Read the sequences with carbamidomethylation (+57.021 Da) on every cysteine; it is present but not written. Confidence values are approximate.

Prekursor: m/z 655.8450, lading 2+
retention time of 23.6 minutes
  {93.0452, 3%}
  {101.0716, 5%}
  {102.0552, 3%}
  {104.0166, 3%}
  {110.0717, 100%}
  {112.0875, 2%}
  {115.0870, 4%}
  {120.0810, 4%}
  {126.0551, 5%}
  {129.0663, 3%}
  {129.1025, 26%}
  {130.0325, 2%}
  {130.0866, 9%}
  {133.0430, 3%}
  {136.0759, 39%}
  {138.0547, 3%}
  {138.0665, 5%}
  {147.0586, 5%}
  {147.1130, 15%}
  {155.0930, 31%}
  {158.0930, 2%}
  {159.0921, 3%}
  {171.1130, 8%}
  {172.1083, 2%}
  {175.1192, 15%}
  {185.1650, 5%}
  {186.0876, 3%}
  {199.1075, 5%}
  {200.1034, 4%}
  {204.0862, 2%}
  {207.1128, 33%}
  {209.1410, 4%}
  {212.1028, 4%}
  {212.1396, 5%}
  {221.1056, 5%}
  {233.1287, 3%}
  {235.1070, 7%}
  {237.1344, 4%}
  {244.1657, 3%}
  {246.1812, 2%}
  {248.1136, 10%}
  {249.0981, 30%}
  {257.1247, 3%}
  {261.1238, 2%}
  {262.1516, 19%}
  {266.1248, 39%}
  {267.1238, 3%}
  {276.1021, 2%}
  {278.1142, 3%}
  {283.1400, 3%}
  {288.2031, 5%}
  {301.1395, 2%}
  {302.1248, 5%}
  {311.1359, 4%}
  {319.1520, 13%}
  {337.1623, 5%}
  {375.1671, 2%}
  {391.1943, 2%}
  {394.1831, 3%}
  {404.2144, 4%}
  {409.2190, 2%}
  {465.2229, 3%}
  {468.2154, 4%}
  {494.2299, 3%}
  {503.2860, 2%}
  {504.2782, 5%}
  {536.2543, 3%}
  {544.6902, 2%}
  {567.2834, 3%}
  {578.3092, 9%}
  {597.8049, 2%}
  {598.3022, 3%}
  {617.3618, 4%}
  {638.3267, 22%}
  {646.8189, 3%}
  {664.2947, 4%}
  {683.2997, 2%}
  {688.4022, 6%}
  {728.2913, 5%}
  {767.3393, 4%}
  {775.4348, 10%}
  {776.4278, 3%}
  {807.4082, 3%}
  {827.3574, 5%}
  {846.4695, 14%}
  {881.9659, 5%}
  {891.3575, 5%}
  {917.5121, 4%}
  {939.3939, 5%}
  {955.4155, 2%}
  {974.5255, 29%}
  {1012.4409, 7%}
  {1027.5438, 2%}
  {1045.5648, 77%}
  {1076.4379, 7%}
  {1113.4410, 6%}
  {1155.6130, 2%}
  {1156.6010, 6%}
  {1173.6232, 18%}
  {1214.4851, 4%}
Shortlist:
1) HQAGAASAILESR (prob. 99%)
Formula: C54H91N19O19 | Calculated mass: 1309.6739 Da | Precursor error: +1.2 ppm | Intensity explained: 53% | Cleavages seen: 12 of 12 | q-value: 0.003 | From protein: Intermediate filament tail domain protein (M513_03707, A0A085NGU4) | Location: 94-106 | Species: Trichuris suis | Specificity: one end was not made by the enzyme | Stretches of unproven order: none
Peak identities:
| m/z | ion |
|---|---|
| 110.0717 | immonium H |
| 1045.5648 | y11 |
| 266.1248 | b2 |
| 249.0981 | b2-NH3 |
| 974.5255 | y10 |
| 262.1516 | y2 |
| 1173.6232 | y12 |
| 175.1192 | y1 |
| 846.4695 | y8 |
| 319.1520 | b3-H2O |
| 248.1136 | b2-H2O |
| 775.4348 | y7 |
| 578.3092 | y12-H2O 2+ |
| 1156.6010 | y12-NH3 |
| 688.4022 | y6 |
| 101.0716 | immonium Q |
| 504.2782 | y4 |
| 337.1623 | b3 |
| 617.3618 | y5 |
| 917.5121 | y9 |
| 200.1034 | internal QA |
| 257.1247 | internal QAG |
| 102.0552 | immonium E |
| 536.2543 | b6 |
| 394.1831 | b4 |
| 465.2229 | b5 |
| 129.0663 | internal AG |
| 807.4082 | b9 |
| 158.0930 | y1-NH3 |
| 1155.6130 | y12-H2O |
| 172.1083 | internal QA-CO |
| 391.1943 | y3 |
| 112.0875 | immonium R-NH3 |

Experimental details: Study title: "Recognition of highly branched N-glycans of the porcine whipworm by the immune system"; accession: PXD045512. In terms of species, the sample is from Trichuris suis. Digestion was done with trypsin. Which instrument? Q Exactive.